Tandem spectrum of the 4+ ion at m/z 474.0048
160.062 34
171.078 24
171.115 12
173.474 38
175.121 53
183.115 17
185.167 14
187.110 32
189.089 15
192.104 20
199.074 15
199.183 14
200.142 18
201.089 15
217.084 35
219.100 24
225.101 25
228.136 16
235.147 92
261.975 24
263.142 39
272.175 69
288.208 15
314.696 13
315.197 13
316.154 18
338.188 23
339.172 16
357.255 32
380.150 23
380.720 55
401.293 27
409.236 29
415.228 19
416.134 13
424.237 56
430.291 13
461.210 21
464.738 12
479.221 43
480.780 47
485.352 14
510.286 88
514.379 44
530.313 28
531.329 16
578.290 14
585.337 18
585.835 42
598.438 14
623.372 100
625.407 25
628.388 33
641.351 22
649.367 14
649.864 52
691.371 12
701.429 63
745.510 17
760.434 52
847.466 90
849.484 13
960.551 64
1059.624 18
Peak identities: y1 +R (175.121), y2 +P (272.175), y3 +H (409.236), y4 +T (510.286), y5 +L (623.372), y6 +H (760.434), y6(2+) (380.720), y7 +S (847.466), y7(2+) (424.237), y8 +L (960.551), y8(2+) (480.780), y9 +V (1059.624), y9(2+) (530.313), b2 +VY (263.142), b4 +TD (479.221), b5 +V (578.290), y7-H2O(2+) (415.228), y10-H2O(2+) (585.337), y10-NH3(2+) (585.835), y11-H2O(2+) (649.367), y11-NH3(2+) (649.864), b4-H2O (461.210), a2 (235.147), internal TD-CO (189.089), internal TD-H2O (199.074), internal VQ-CO (200.142), internal TD (217.084), internal SH (225.101), internal VQ (228.136), internal TDV (316.154), internal LSH (338.188), internal YTD (380.150)
Putative peptide: VYTDVQQVLSHLTHPR
Chance of being right: 0.99
Modifications: none
Monoisotopic mass: 1891.9904 Da
Mass error: -0.2 ppm
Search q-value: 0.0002
Neutral mass: 1891.990 Da

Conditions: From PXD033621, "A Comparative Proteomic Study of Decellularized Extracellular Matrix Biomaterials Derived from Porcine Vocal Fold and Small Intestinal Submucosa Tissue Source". Organism(s): Sus scrofa. Conditions of this sample: material: small intestinal submucosa; treatment: decellularized (commercial). The proteins underwent trypsin digestion. Instrument | Orbitrap Fusion.